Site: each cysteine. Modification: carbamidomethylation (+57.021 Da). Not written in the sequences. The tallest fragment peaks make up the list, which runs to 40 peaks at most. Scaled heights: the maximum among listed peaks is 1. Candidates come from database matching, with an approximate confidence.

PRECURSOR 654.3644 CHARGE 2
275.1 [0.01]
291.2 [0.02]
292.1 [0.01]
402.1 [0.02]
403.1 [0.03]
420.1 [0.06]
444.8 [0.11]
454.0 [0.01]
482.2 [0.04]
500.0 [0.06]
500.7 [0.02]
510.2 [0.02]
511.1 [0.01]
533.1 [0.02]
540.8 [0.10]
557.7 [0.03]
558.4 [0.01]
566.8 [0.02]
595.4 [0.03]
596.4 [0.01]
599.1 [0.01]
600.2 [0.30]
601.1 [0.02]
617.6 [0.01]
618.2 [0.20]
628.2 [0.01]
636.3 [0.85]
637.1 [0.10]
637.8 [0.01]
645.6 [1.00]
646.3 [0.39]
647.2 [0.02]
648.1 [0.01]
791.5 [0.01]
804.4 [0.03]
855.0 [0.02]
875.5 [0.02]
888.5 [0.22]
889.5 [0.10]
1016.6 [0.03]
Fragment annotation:
* 482.2 = y4
* 595.4 = y5 +I
* 888.5 = y8 +PPV
* 444.8 = y8 2+
* 1016.6 = y9 +Q
* 420.1 = b3 +QYQ
* 402.1 = b3-H2O
* 403.1 = b3-NH3
* 500.0 = b4-NH3
* 645.6 = parent-H2O 2+
* 646.3 = parent-NH3 2+
* 889.5 = y8 isotope
Top candidate: QYQPPVIHLGR (prob. 0.99)
Chemical formula: C60H94N18O15 | Intensity explained: 52% | Cleavages seen: 4 of 10 | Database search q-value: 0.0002 | Protein's organism: Chlamydomonas reinhardtii | Residues the ladder does not order: Q1-Y2, P4-V6, H8-R11

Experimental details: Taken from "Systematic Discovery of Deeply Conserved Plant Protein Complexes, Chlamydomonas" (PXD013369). Source organism: Chlamydomonas reinhardtii. Enzymatic digestion was performed using trypsin. Fragment masses are of low resolution, good to about 0.5 m/z.